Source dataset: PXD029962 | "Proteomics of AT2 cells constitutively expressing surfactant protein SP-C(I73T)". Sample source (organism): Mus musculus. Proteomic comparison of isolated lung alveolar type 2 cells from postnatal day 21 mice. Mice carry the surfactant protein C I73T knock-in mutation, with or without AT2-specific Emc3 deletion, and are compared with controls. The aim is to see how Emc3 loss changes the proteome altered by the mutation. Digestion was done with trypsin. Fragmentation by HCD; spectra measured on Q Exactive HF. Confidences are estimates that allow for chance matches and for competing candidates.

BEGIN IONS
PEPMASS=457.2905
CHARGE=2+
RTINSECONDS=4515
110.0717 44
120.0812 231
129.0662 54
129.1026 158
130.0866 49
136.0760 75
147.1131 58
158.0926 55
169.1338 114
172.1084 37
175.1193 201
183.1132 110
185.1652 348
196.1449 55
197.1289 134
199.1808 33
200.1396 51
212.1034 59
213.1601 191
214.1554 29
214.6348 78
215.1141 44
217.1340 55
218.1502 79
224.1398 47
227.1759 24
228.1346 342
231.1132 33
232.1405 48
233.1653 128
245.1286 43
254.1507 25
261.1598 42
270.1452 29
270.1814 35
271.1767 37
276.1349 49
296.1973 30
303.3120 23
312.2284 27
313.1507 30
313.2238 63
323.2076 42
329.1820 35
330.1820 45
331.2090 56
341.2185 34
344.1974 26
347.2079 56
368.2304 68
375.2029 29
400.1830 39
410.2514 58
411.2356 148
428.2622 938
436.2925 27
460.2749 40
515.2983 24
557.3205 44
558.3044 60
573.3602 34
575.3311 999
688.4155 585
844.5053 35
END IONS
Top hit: QLVLLEAK - 90%
Modified residues: none | Elemental formula: C42H76N10O12 | Monoisotopic mass: 912.5644 Da | Precursor mass error: +2.2 ppm | Matched intensity: 11% | Source protein: Centrosomal protein of 89 kDa (Cep89, Q9CZX2) | Location: 468-475 | Species: Mus musculus | Precursor neutral mass: 912.566 Da | Residues whose order the peaks leave open: Q1-V3, L5-E6
Peak assignments:
y1-H2O: 129.1026
y1-NH3: 130.0866
y1: 147.1131
y2-H2O: 200.1396
a2: 214.1554
y2: 218.1502
b2-H2O: 224.1398
a3: 313.2238
b3-H2O: 323.2076
y3-H2O: 329.1820
b3: 341.2185
b4-H2O: 436.2925
y4: 460.2749
y5: 573.3602
Further peaks fit a co-eluting peptide: AGVIFPVGR (2+), giving b2 129.0662, y1 175.1193, b3 228.1346, y2 232.1405, y3 331.2090, y4 428.2622, y5 575.3311, y6 688.4155, y8 844.5053